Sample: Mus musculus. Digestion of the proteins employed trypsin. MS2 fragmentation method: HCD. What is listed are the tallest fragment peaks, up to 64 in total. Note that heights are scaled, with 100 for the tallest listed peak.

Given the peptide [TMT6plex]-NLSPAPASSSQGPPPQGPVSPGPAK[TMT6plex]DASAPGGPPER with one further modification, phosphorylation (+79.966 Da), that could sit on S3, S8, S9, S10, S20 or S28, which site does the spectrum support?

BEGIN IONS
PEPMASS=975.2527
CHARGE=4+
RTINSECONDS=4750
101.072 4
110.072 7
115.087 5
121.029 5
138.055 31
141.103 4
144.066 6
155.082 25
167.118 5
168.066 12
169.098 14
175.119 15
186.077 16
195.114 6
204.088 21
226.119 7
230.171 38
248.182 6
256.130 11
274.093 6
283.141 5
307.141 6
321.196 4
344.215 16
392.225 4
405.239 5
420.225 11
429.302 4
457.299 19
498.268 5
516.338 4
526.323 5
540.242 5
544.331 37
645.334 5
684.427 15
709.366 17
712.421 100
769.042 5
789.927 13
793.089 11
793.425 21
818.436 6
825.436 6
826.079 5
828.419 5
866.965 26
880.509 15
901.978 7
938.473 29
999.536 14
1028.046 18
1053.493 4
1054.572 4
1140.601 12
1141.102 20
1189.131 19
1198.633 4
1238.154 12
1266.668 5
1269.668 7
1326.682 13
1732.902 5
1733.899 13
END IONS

It is S20, and not S28, that fits y14^2+ at 789.927, y16^2+ at 866.965 and y10 at 938.473. b11 at 1269.668 and b12 at 1326.682 can be explained by S20 but not by S10. b9 at 1054.572, b11 at 1269.668 and b12 at 1326.682 will fit S20 but will not fit S9. Position of the modification: S20. Written out: [TMT6plex]-NLSPAPASSSQGPPPQGPVS[Phospho]PGPAK[TMT6plex]DASAPGGPPER.

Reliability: 99%
Peaks accounted for: y1 (175.119), y4 (498.268), y7 (709.366), y10 (938.473), y11 (1053.493), y14^2+ (789.927), y15^2+ (818.436), y16 (1732.902), y16^2+ (866.965), b1 (344.215), b2 (457.299), b3 (544.331), b5 (712.421), b7 (880.509), b9 (1054.572), b11 (1269.668), b12 (1326.682), y19-H3PO4^2+ (999.536), y20-H3PO4^2+ (1028.046), y22-H3PO4^2+ (1140.601), y23-H3PO4^2+ (1189.131), b3-H2O (526.323), a2 (429.302), a3 (516.338), a5 (684.427), int PA-CO (141.103), int GP (155.082), int PP-CO (167.118), int PA (169.098), int PP (195.114), int PQ (226.119), int SPA (256.130), int QGP (283.141), int PPPQ (420.225), Q immonium (101.072), tag ion (230.171), y22-H3PO4^2+ 13C (1141.102)